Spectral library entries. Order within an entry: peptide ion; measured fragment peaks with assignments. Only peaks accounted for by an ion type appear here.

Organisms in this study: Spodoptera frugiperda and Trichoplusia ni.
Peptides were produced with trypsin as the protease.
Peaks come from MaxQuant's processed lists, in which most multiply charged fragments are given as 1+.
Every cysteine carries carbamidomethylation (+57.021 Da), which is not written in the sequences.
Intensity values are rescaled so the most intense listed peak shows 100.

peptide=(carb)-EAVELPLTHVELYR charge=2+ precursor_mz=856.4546
143.118 2 AV-28 internal
171.113 2 AV internal
173.056 8 b_1
175.120 1 y_1
229.119 4 VE internal
244.093 21 b_2
300.155 5 AVE internal
315.165 5 a_3
343.162 23 b_3
451.268 2 y_3
472.205 12 b_4
580.311 3 y_4
679.379 4 y_5
816.436 7 y_6
917.483 10 y_7
1030.572 4 y_8
1127.621 100 y_9
1240.709 19 y_10
1369.748 21 y_11
1468.818 1 y_12
Posterior probability: 0.90

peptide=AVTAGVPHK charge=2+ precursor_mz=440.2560
129.102 20 y_1-18
130.086 6 y_1-17
143.118 87 a_2
145.097 20 TA-28 internal
147.113 9 y_1
171.113 47 b_2
173.093 6 TA internal
173.129 20 VT-28 internal
201.124 9 VT internal
235.119 25 PH internal
254.150 10 b_3-18
381.224 100 y_3
537.316 41 y_5
608.352 28 y_6
709.401 68 y_7
Posterior probability: 0.99